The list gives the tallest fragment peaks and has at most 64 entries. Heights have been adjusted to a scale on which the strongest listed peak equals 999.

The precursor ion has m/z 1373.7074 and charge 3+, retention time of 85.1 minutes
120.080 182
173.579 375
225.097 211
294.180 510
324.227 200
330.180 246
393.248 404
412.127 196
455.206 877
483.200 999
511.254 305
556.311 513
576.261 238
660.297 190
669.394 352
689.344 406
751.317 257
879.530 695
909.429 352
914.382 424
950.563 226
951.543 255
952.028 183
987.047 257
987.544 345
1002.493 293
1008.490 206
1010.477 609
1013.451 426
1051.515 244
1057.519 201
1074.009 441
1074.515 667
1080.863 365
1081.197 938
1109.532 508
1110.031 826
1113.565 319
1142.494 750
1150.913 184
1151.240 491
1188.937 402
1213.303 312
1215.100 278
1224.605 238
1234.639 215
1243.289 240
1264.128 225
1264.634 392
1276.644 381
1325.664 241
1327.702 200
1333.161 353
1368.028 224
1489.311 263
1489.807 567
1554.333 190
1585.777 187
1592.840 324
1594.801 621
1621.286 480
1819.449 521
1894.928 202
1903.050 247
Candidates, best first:
* VMDHPGNYVEPTIVTGLAHDAPIVHQETFAPILYVFK (good)
Modifications: none
Calculated mass: 4118.0976 Da
Matched intensity: 51%
Cleavages seen: 15 of 36
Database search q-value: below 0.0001
Protein match: Alpha-aminoadipic semialdehyde dehydrogenase (Aldh7a1, Q9DBF1)
Residues: 401-437
Species: Mus musculus
Stretches of unproven order: V1-H4, P5-N7, P11-A18, H19-D20, P22-V24, H25-F29, P31-I32, F36-K37
Interpreted peaks: 120.08 = F immonium, 294.18 = y2, 324.23 = internal PIL, 393.25 = y3, 455.21 = a4, 483.20 = b4, 556.31 = y4, 660.30 = internal PGNYVE, 669.39 = y5, 751.32 = b7, 879.53 = y7, 914.38 = b8, 950.56 = y8, 987.05 = y17 2+, 987.54 = y17 2+ M+1, 1013.45 = b9, 1074.01 = b20 2+, 1074.52 = b20 2+ M+1, 1109.53 = b21 2+, 1110.03 = b21 2+ M+1, 1142.49 = b10, 1264.13 = b24 2+, 1264.63 = b24 2+ M+1, 1368.03 = prec-NH3 3+, 1489.31 = y27 2+, 1489.81 = y27 2+ M+1, 1592.84 = y13, 1894.93 = b18

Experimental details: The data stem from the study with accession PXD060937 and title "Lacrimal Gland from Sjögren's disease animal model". Origin (species): Mus musculus. Sample conditions: material: lacrimal gland; strain: BALB/c; health: healthy control; time: 38 weeks of age; extract: urea lysate, S-Trap tryptic digest. Enzyme: trypsin. Fragment spectra were generated by HCD and measured on Orbitrap Fusion ETD.